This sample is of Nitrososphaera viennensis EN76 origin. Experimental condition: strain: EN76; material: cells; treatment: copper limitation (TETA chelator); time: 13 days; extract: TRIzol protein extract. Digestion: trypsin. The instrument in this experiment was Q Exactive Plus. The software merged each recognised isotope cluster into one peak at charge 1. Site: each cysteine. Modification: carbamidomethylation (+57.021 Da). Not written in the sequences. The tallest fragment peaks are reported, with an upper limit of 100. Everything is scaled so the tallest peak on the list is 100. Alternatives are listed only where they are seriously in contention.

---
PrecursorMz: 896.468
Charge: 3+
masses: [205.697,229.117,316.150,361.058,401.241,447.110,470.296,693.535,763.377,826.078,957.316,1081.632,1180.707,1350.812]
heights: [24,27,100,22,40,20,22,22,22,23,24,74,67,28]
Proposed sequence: LSDITDGFSGADASAVVNTAVSLVLHK - uncertain, 60%
Matched peaks: {"229.117": "int(DI)", "316.150": "b3", "1081.632": "y10", "1180.707": "y11", "1350.812": "y13"}